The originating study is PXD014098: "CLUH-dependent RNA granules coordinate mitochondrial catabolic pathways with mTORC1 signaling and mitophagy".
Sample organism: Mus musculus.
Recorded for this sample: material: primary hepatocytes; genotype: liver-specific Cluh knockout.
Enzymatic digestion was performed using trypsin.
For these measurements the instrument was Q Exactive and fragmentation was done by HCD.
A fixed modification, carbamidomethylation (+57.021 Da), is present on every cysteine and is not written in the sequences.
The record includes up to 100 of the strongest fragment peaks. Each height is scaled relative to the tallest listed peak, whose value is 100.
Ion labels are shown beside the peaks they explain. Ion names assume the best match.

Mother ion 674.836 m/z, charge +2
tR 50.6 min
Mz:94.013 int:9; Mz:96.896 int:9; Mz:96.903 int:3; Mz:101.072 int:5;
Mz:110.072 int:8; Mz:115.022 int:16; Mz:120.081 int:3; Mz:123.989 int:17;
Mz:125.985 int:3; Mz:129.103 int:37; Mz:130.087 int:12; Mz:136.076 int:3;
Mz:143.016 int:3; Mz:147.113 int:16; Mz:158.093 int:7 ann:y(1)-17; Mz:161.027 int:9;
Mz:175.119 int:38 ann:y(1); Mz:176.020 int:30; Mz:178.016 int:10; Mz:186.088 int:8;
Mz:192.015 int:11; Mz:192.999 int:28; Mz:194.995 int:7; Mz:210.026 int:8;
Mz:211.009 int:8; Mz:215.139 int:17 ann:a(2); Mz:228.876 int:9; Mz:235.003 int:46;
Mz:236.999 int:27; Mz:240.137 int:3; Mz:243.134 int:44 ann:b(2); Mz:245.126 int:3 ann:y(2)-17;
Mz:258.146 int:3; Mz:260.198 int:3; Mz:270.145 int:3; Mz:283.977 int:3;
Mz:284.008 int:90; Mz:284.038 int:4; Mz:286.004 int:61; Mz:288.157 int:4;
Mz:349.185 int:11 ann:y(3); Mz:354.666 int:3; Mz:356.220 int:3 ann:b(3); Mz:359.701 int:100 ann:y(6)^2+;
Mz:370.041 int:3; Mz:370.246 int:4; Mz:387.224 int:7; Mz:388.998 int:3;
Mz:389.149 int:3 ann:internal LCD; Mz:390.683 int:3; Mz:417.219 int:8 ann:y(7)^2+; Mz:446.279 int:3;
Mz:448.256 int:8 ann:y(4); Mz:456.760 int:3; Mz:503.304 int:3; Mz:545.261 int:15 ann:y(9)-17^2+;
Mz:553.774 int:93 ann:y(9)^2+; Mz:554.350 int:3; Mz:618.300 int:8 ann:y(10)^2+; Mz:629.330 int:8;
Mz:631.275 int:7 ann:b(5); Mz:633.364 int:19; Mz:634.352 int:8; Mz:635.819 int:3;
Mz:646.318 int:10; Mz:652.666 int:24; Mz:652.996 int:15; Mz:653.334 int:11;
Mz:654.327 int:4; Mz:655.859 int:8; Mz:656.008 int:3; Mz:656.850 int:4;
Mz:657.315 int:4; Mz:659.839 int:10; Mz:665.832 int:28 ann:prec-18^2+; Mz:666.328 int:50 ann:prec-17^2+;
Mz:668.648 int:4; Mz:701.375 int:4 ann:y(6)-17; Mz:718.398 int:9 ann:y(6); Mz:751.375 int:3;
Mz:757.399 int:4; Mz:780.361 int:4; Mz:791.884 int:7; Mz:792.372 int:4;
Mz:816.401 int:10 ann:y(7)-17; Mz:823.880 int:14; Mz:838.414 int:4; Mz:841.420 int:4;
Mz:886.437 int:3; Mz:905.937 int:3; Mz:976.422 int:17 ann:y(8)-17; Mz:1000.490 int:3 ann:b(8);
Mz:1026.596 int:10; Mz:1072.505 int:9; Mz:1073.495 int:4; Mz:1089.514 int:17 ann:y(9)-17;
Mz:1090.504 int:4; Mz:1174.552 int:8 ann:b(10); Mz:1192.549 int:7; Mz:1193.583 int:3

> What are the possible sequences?
- LELCDNRVSSR (0.99)

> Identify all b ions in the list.
b2, b3, b5, b8 and b10.

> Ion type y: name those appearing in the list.
y1, y3, y4, y6, y7, y9 and y10.

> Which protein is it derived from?
Cytochrome b-c1 complex subunit 6, mitochondrial (Uqcrh, P99028), residues 48 to 58.